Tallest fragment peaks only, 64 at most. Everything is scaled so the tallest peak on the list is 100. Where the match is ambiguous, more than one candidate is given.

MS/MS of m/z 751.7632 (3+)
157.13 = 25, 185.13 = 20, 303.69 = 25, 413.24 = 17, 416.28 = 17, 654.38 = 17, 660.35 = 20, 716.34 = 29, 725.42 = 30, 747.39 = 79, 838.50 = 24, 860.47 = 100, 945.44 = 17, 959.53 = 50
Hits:
1. AILQDIAILTGGQVISEDVGLK (probable, 90%)
Mods: none
Monoisotopic mass: 2252.2628 Da
Intensity explained: 85%
Bonds covered: 9 of 21
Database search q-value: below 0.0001
Protein: Chaperonin GroEL (groEL, A0A9R0UDX7)
Protein positions: 285-306
Taxon: Amycolatopsis mediterranei
Stretches of unproven order: A1-I2, L3-I6, L9-Q13, E17-D18, V19-K22
Peak labels: 157.13 a2, 185.13 b2, 413.24 int DIAI, 416.28 y4, 654.38 b6, 660.35 y6, 725.42 b7, 747.39 y7, 838.50 b8, 860.47 y8, 959.53 y9

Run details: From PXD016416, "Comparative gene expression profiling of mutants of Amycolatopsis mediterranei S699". Sample from Amycolatopsis mediterranei S699. Conditions of this sample: material: cells. The enzyme used for digestion was trypsin. The peptides were measured on Q Exactive.